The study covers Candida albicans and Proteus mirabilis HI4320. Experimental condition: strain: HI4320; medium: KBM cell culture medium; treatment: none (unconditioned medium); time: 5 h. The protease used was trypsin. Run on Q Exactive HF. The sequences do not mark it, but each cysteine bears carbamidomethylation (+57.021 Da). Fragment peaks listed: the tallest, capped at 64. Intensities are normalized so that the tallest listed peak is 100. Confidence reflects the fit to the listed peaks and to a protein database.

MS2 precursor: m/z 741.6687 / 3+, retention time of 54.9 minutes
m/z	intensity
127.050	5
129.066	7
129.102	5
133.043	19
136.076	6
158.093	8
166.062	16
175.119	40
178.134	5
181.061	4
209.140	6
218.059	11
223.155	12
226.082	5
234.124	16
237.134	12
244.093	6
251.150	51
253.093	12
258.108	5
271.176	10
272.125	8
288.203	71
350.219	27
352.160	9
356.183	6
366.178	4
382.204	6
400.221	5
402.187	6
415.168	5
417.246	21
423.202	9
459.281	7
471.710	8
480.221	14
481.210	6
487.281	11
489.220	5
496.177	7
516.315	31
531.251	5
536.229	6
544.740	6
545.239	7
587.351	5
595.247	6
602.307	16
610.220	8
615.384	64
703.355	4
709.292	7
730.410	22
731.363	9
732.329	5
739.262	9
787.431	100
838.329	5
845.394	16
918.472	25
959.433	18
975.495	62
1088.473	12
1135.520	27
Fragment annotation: imm C(cam) = 133.04 | y1-NH3 = 158.09 | y1 = 175.12 | int HV-CO = 209.14 | int CG = 218.06 | a2 = 223.16 | int EN-H2O = 226.08 | int HV = 237.13 | int EN = 244.09 | b2 = 251.15 | int HD = 253.09 | y2-NH3 = 271.18 | int GDV = 272.13 | y2 = 288.20 | b3 = 350.22 | int VHD = 352.16 | b6++ = 366.18 | y3-NH3 = 400.22 | y3 = 417.25 | b7++ = 423.20 | a4 = 459.28 | b8-NH3++ = 471.71 | b8++ = 480.22 | b4 = 487.28 | int HVHD = 489.22 | int HDEN = 496.18 | y4 = 516.32 | b9-NH3++ = 536.23 | b9++ = 544.74 | b9++ isotope = 545.24 | b5 = 602.31 | y5 = 615.38 | y6 = 730.41 | y7 = 787.43 | b7 = 845.39 | y8 = 918.47 | b8 = 959.43 | y9 = 975.50 | b9 = 1088.47 | y10 = 1135.52
Possible peptides:
- LHVHDENNECGMGDVVEIR, probability 99%
PTMs: only the fixed ones
Molecular formula: C90H143N29O33S2
Calculated mass: 2221.9845 Da
Explained intensity: 83%
Bond coverage: 17 of 18
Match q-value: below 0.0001
Source protein: Small ribosomal subunit protein uS17 (rpsQ, B4F1J3)
Taxon: Proteus mirabilis
Neutral mass: 2221.984 Da
Order taken from the database: L1-H2